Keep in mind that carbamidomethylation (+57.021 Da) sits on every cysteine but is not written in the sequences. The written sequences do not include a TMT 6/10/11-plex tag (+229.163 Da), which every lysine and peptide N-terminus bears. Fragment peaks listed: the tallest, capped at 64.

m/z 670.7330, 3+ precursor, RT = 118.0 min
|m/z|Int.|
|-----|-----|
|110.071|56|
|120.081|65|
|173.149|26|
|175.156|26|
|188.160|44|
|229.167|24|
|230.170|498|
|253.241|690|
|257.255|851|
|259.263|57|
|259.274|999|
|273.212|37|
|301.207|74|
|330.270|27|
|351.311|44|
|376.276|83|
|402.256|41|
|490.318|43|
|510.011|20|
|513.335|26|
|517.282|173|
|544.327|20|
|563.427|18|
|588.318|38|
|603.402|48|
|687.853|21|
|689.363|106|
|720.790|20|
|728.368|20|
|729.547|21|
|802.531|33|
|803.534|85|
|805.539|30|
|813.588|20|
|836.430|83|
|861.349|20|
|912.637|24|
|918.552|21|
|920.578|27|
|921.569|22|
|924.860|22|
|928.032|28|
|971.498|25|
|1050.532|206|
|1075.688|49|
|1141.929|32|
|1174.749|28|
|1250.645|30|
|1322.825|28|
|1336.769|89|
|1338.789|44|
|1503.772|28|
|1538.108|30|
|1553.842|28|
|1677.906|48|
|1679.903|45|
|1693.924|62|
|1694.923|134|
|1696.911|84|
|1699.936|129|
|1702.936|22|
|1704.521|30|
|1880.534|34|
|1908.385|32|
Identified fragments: F immonium at 120.081, intact tag at 230.170, a1+ at 273.212, b1+ at 301.207, y1+ at 376.276, b2+ at 402.256, y2+ at 490.318, b3+ at 517.282, b4+ at 588.318, y3+ at 603.402, b5+ at 689.363, b6+ at 836.430, b8+ at 1050.532, y5+ at 1075.688, y6+ at 1174.749
Peptide call: ATDATFVDKLNK
Reliability: confident, 99%
Other contenders: none in contention
Calculated monoisotopic mass: 2009.1766 Da | Matched intensity: 27% | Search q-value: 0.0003 | Protein: Uncharacterized protein (MGAL_10B086313, A0A8B6H7L9) | Organism: Mytilus galloprovincialis | Observed mass: 2009.177 Da | Order not fixed by the main ion series: none

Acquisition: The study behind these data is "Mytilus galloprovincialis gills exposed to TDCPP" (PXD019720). Sample source (organism): Mytilus galloprovincialis. Sample conditions: run type: fraction series; material: gills; mixed conditions: control, solvent control (acetone) and TDCPP 10 µg/L at 7 and 28 days; extract: high pH reversed-phase peptide fraction; fraction: fraction 6. Proteolytic enzyme: trypsin. Tandem mass spectra were obtained on LTQ Orbitrap Elite.